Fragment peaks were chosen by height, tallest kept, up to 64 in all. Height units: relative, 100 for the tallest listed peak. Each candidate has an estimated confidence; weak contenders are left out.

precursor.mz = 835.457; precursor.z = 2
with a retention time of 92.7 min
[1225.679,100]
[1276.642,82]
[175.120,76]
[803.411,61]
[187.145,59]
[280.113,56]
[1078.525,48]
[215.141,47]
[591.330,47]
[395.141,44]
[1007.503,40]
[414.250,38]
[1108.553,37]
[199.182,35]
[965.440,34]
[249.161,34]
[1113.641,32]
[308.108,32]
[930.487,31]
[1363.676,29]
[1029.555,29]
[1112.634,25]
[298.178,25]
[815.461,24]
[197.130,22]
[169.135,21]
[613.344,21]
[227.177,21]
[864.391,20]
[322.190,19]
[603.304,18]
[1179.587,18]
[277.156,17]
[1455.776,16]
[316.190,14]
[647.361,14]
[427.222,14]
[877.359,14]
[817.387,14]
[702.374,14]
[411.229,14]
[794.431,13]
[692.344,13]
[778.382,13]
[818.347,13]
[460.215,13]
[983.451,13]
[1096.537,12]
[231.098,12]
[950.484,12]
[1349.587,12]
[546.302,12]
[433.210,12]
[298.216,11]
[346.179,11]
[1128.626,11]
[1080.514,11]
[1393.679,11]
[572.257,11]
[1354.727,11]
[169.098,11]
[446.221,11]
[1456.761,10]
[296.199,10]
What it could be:
1. TLTEPVVDLVYHQR (confidence 99%)
Modified residues: none
Bonds covered: 10 of 13
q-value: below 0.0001
Residues whose order the peaks leave open: T1-L2, Y11-Q13
Assignments:
| m/z | ion |
|---|---|
| 175.120 | y1 |
| 187.145 | a2 |
| 197.130 | b2-H2O |
| 215.141 | b2 |
| 296.199 | internal PVV |
| 298.178 | b3-H2O |
| 316.190 | b3 |
| 411.229 | internal PVVD |
| 427.222 | b4-H2O |
| 603.304 | y4 |
| 613.344 | y10 2+ |
| 702.374 | y5 |
| 815.461 | y6 |
| 930.487 | y7 |
| 1029.555 | y8 |
| 1128.626 | y9 |
| 1225.679 | y10 |
| 1354.727 | y11 |
| 1455.776 | y12 |

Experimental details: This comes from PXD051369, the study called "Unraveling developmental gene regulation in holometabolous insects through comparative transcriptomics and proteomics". Organism of origin: Bombyx mori. Sample details: material: whole animal; time: egg, freshly laid (white); stage: egg. The enzyme used for digestion was trypsin. MS instrument: Orbitrap Exploris 480 | fragmentation: HCD.